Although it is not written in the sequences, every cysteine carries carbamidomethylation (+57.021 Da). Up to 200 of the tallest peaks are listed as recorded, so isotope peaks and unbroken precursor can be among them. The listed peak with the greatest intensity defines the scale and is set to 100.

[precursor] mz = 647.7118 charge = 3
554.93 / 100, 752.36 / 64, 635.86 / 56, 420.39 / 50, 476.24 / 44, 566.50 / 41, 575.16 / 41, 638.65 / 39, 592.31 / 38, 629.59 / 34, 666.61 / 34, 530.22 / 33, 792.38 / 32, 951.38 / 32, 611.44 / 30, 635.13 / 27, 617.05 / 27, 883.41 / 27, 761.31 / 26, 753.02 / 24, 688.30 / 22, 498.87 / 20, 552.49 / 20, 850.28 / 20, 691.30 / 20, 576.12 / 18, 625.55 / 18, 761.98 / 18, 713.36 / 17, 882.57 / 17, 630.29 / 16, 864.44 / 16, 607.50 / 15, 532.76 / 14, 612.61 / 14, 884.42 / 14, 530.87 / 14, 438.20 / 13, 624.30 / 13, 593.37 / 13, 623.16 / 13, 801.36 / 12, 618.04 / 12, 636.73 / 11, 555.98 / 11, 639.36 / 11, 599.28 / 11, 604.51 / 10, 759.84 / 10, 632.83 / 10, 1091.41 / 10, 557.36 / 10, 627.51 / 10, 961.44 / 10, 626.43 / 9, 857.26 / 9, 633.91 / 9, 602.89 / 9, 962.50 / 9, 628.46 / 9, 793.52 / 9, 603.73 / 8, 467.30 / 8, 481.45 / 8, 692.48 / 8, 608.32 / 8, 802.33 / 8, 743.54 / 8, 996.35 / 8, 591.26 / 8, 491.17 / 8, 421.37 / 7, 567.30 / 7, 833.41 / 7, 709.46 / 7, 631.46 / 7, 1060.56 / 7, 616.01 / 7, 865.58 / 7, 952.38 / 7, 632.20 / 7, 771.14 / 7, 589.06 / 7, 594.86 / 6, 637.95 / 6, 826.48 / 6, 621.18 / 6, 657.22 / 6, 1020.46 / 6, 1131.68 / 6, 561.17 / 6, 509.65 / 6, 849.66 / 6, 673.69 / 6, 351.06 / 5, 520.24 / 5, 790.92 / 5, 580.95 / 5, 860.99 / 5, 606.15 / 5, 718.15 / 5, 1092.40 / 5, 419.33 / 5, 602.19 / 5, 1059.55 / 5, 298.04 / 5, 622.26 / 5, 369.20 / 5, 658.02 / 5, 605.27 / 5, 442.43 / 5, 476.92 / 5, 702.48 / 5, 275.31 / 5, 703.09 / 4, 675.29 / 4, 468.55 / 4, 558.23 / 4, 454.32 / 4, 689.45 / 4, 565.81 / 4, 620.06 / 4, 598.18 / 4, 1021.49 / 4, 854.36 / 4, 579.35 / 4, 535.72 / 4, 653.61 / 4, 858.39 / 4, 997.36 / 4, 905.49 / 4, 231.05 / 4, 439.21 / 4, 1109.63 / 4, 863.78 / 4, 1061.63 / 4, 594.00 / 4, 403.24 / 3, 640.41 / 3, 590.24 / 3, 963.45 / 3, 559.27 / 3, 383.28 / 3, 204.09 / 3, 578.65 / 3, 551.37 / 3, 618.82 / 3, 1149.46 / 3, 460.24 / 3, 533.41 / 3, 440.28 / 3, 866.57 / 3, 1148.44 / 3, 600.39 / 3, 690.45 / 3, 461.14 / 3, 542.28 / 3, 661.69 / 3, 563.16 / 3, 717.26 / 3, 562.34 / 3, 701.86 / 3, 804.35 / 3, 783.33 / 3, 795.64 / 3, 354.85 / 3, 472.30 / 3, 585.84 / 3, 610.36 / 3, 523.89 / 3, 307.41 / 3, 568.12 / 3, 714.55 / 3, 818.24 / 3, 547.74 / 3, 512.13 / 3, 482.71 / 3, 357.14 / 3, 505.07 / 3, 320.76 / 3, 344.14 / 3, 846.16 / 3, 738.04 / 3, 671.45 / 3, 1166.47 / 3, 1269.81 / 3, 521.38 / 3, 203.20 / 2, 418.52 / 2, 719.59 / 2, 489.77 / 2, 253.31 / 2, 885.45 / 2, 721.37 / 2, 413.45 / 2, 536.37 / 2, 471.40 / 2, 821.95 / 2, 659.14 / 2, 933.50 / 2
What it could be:
1. EIGTHK(+6.02)PLPGITVGDIGPK(+6.02), confident
Modified residues: a heavy SILAC label on K6 and a heavy SILAC label on K19 | Formula: C75[13C]12H145N23O26 | Calculated mass: 1940.1134 Da | Precursor mass error: +0.1 ppm | Bond coverage: 8 of 18 | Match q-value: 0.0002 | Neutral mass: 1940.114 Da | Order not fixed by the main ion series: E1-I2, G3-K6, P7-L8, P9-G10, G14-D15, I16-K19
Peaks accounted for: 420.39 [y4], 421.37 [y4 isotope], 481.45 [b9-H2O 2+ or y10 2+], 530.22 [y11 2+], 566.50 [b11-H2O 2+], 575.16 [b11 2+], 592.31 [y6], 593.37 [y6 isotope], 617.05 [b12-H2O 2+], 635.86 [y13 2+], 666.61 [b13-H2O 2+], 691.30 [y7], 692.48 [y7 isotope], 752.36 [b7-NH3 or b15-H2O 2+], 761.31 [b15 2+], 792.38 [y8], 793.52 [y8 isotope], 850.28 [y17 2+], 864.44 [b8-H2O], 865.58 [b8-H2O isotope], 882.57 [b8], 905.49 [y9], 1059.55 [y11]

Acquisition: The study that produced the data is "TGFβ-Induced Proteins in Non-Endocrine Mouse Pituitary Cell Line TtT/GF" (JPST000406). Sample: Mus musculus. The sample: strain: TtT/GF; material: cultured cells; silac mix: vehicle (light) and TGFβ (heavy); fraction: fraction 15. Proteolysis was carried out with trypsin. Mass spectrometer: LTQ Orbitrap. Expect fragment mass errors of up to 0.5 m/z.